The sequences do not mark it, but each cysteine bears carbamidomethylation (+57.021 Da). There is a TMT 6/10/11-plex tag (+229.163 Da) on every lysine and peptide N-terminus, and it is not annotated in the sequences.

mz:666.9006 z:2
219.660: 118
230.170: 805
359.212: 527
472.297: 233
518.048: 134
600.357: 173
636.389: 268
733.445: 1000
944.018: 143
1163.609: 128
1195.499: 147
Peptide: EIQPPYK - confident, 98%
Modifications: only the fixed ones
Calculated monoisotopic mass: 1331.7855 Da
Error: +0.9 ppm
Explained intensity: 82%
Backbone bonds with an ion: 4 of 6
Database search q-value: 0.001
Protein: Protein kinase C beta type (PRKCB, P05771)
Position in protein: 612-618
Residues whose order the peaks leave open: P5-K7
Explained peaks:
733.445: y4
230.170: intact tag
359.212: b1
636.389: y3
472.297: b2
600.357: b3

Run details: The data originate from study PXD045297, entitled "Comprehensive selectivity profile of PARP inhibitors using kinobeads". The analysed material came from Homo sapiens. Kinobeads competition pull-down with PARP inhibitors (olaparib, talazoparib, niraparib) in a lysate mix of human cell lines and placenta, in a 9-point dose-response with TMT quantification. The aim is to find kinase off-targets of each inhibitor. Conditions of this sample: material: lysate mix of HEK293, K-562, HepG2 cells and placenta; method: kinobeads pull-down, TMT labelled. The enzyme used for digestion was trypsin.